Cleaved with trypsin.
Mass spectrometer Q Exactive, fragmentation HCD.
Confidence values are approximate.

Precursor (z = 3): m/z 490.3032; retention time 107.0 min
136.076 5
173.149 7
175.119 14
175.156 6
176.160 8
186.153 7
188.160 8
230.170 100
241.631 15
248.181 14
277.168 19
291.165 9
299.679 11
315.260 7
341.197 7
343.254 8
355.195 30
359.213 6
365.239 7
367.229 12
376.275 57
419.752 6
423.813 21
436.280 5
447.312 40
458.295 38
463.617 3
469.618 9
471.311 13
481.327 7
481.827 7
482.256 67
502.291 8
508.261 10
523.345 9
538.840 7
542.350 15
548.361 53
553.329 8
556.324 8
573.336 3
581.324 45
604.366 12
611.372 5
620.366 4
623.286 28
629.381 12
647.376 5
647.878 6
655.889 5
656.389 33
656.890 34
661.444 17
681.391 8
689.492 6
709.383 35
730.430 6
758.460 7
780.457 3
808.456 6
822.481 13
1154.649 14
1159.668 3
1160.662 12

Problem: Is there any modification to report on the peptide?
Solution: Yes, the peptide carries a TMT 6/10/11-plex tag on the N-terminus and a TMT 6/10/11-plex tag on K9.

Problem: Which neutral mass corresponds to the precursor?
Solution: 1467.888 Da. Working: subtract the proton mass 1.00728 from the m/z, then multiply by 3.

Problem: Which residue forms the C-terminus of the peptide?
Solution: Lysine (K)

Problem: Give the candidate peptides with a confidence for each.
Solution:
1. (+229.16)-HDVQVLTAK(+229.16) 99%

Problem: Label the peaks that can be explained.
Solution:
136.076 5 ?
173.149 7 ?
175.119 14 ?
175.156 6 ?
176.160 8 ?
186.153 7 ?
188.160 8 ?
230.170 100 whole tag
241.631 15 b2^2
248.181 14 ?
277.168 19 ?
291.165 9 b3^2
299.679 11 ?
315.260 7 ?
341.197 7 ?
343.254 8 ?
355.195 30 b4^2
359.213 6 ?
365.239 7 ?
367.229 12 b1
376.275 57 y1
419.752 6 ?
423.813 21 ?
436.280 5 y6-17^2
447.312 40 y2
458.295 38 ?
463.617 3 ?
469.618 9 ?
471.311 13 ?
481.327 7 ?
481.827 7 ?
482.256 67 b2
502.291 8 ?
508.261 10 ?
523.345 9 ?
538.840 7 ?
542.350 15 ?
548.361 53 y3
553.329 8 a3
556.324 8 ?
573.336 3 ?
581.324 45 b3
604.366 12 ?
611.372 5 ?
620.366 4 ?
623.286 28 ?
629.381 12 ?
647.376 5 ?
647.878 6 ?
655.889 5 ?
656.389 33 ?
656.890 34 ?
661.444 17 y4
681.391 8 a4
689.492 6 ?
709.383 35 b4
730.430 6 ?
758.460 7 ?
780.457 3 a5
808.456 6 b5
822.481 13 ?
1154.649 14 ?
1159.668 3 ?
1160.662 12 ?